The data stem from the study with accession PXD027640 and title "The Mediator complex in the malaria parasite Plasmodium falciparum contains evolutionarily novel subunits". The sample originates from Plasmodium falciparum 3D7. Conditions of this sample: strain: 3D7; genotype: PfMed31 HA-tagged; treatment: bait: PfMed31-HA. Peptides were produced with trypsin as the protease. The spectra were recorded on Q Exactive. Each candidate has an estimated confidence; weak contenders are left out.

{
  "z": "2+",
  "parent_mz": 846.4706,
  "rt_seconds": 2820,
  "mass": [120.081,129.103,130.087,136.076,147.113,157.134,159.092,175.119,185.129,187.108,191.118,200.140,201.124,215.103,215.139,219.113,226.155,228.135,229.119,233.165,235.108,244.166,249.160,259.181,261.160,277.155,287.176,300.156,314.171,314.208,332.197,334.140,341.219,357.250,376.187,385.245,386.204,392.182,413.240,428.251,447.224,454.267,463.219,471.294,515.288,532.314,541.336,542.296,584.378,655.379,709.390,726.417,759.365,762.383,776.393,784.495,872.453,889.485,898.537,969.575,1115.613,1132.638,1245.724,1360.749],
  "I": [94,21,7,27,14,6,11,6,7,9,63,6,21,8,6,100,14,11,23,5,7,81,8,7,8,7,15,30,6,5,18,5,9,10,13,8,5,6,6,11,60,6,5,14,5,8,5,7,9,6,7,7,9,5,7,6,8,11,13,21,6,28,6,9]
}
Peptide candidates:
* FALDIYANSLLNIPK	99%
Chemical formula: C80H126N18O22
Calculated mass: 1690.9294 Da
Error: -1.6 ppm
Measured neutral mass: 1690.927 Da
Residues whose order the peaks leave open: F1-A2, S9-L10
Fragment assignments: 219.113 b_2, 120.081 F immonium, 244.166 y_2, 191.118 a_2, 447.224 b_4, 300.156 internal ALD, 1132.638 y_10, 136.076 Y immonium, 229.119 internal LD, 201.124 internal SL, 969.575 y_9, 129.103 y_1-H2O, 332.197 b_3, 226.155 y_2-H2O, 471.294 y_4, 147.113 y_1, 898.537 y_8, 228.135 internal LN, 428.251 internal NSLL, 357.250 y_3, 1360.749 y_12, 341.219 internal LLN, 584.378 y_5, 249.160 internal IY-CO, 235.108 internal YA, 542.296 b_5-H2O, 185.129 internal AL, 277.155 internal IY, 130.087 y_1-NH3, 776.393 b_7-H2O, 157.134 internal AL-CO, 454.267 y_4-NH3, 200.140 internal LN-CO, 392.182 internal DIY, 784.495 y_7, 413.240 internal ALDI, 1115.613 y_10-NH3, 1245.724 y_11, 314.208 internal SLL, 386.204 internal ANSL, 463.219 internal DIYA